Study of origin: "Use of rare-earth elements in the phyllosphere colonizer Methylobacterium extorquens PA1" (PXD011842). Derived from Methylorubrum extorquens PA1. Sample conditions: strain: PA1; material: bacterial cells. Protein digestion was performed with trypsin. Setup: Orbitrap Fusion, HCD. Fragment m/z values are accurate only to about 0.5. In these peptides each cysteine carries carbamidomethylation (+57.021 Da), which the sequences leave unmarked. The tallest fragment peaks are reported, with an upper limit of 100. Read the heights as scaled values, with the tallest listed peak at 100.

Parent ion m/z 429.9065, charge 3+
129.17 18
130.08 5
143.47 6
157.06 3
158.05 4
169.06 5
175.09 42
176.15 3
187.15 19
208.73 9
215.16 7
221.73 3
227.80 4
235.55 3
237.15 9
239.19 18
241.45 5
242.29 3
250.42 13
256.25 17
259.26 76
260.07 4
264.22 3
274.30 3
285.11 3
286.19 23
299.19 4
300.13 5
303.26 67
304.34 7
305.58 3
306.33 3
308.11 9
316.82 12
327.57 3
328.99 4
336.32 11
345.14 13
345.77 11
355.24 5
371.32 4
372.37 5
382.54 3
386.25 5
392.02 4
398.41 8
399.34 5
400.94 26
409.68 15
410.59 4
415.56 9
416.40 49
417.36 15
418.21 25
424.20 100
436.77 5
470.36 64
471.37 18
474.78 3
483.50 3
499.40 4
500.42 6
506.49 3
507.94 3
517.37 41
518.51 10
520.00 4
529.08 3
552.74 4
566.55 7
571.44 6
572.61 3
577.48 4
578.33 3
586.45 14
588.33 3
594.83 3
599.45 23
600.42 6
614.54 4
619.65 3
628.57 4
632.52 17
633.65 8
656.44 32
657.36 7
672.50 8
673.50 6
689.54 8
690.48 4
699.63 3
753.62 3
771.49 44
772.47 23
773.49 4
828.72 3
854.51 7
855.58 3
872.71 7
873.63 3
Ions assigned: y1 = 175.09 | y2 = 303.26 | y3 = 416.40 | y3++ = 208.73 | y4 = 517.37 | y4++ = 259.26 | y5 = 632.52 | y5++ = 316.82 | y6 = 689.54 | y7++ = 409.68 | b2 = 256.25 | b3 = 355.24 | b4 = 470.36 | b5 = 599.45 | b6 = 656.44 | b7 = 771.49 | y2-NH3 = 286.19 | y3-H2O = 398.41 | y4-H2O = 499.40 | y6-H2O++ = 336.32 | y7-H2O++ = 400.94 | b2-NH3 = 239.19 | y6++ or y9+++ = 345.14 | precursor-H2O+++ = 424.20 | y3 M+1 = 417.36 | b4 M+1 = 471.37 | y4 M+1 = 518.51 | b5 M+1 = 600.42 | y5 M+1 = 633.65 | b6 M+1 = 657.36 | y6 M+1 = 690.48 | b7 M+1 = 772.47
Ranking:
1. VRVDEGDTIKR (very strong, 99%)
Mods: none | Molecular formula: C53H94N18O19 | Calculated mass: 1286.6943 Da | Precursor error: +2.6 ppm | Share of listed intensity explained: 69% | Cleavages seen: 9 of 10 | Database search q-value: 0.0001 | Neutral mass: 1286.698 Da | Order not fixed by the main ion series: V1-R2